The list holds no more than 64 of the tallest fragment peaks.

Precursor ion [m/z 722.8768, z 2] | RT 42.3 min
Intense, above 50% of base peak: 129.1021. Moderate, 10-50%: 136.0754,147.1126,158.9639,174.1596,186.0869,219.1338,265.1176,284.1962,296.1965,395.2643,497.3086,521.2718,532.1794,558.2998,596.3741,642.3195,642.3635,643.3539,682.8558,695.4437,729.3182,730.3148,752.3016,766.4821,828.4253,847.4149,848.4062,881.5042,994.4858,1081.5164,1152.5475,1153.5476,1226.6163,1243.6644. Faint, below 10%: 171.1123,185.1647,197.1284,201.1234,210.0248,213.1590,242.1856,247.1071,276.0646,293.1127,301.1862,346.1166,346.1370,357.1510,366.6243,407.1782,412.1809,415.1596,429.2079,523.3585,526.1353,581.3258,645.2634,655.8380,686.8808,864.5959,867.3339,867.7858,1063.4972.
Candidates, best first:
#1 TAKPVVVADC(+57.02)GQLS	probable
Modifications: carbamidomethylation on C10 | Formula: C61H105N17O21S | Theoretical neutral mass: 1443.7392 Da | Precursor error: -0.1 ppm | Matched intensity: 16% | Bond coverage: 8 of 13 | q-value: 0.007 | Observed mass: 1443.739 Da
Matched peaks: 219.1338 -> y2, 301.1862 -> b3, 497.3086 -> b5, 596.3741 -> b6, 695.4437 -> b7, 766.4821 -> b8, 881.5042 -> b9, 521.2718 -> b10(2+), 1226.6163 -> b12, 201.1234 -> y2-H2O

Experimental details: The proteins were cleaved with trypsin. What were the spectra measured on? Q Exactive HF.